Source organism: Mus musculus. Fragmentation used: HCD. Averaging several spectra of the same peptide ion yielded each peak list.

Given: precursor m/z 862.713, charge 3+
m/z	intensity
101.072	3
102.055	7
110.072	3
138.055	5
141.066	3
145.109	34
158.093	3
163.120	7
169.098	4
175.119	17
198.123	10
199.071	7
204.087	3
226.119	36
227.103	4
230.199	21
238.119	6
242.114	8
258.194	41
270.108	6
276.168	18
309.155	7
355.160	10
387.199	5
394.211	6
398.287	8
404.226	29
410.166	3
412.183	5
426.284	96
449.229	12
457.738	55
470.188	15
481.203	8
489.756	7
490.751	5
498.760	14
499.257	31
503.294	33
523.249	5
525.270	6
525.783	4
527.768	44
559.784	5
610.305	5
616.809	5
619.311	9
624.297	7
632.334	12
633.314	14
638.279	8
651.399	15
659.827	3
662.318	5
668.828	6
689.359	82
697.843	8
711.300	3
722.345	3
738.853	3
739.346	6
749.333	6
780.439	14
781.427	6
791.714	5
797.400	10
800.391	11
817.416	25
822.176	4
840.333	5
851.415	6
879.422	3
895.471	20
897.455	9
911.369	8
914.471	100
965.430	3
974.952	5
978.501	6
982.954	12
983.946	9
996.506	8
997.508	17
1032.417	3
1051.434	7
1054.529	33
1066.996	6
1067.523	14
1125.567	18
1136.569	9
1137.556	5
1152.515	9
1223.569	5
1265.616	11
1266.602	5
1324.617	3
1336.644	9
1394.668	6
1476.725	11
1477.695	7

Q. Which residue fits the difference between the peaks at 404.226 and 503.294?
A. Spacing 99.068 -> valine (V), residue mass 99.068.

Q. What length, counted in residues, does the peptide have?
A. Peptide length = 22 residues.

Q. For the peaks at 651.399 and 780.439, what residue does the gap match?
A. With a residue mass of 129.043, glutamate (E) matches the gap of 129.040.

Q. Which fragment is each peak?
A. imm. Q (101.07), imm. E (102.06), tag ion (145.11), y1-NH3+ (158.09), internal PA (169.10), y1+ (175.12), internal PQ-CO (198.12), internal PQ (226.12), a1+ (230.20), b1+ (258.19), y2+ (276.17), internal PQE (355.16), y3-NH3+ (387.20), internal PAPQ (394.21), a3+ (398.29), y3+ (404.23), internal PQGE (412.18), b3+ (426.28), y8-NH3++ (449.23), y8++ (457.74), internal PQED (470.19), y9-H3PO4++ (499.26), y4+ (503.29), internal PAPQE (523.25), y10-H3PO4++ (527.77), y5+ (632.33), internal PAPQED (638.28), b5+ (651.40), y6+ (689.36), y13-H3PO4++ (711.30), b6+ (780.44), y7-NH3+ (800.39), y7+ (817.42), b7+ (895.47), y8-NH3+ (897.46), y8+ (914.47), b8-H2O+ (978.50), b8+ (996.51), y9-H3PO4+ (997.51), y18++ (1032.42), y10-H3PO4+ (1054.53), y11-H3PO4+ (1125.57), b10-H3PO4+ (1136.57), b10-H3PO4+ isotope (1137.56), y10+ (1152.52), b11-H3PO4+ (1265.62), b11-H3PO4+ isotope (1266.60), b12-H3PO4+ (1336.64)

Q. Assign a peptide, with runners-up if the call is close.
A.
1. [iTRAQ4plex]-LPAPQEDTAS[Phospho]EAGT[Phospho]PQGEVQTR, probability 90%
2. [iTRAQ4plex]-LPAPQEDT[Phospho]ASEAGT[Phospho]PQGEVQTR, probability 5%

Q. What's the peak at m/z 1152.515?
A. The identity of the m/z 1152.515 peak is y10+: the last 10 residues (GTPQGEVQTR), charge 1+.

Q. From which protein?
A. RNA-binding protein Raly (Raly, Q64012), residues 261 to 282.

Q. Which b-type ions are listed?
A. b1, b3, b5, b6, b7 and b8.

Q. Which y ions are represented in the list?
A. y1, y2, y3, y4, y5, y6, y7, y8, y10 and y18.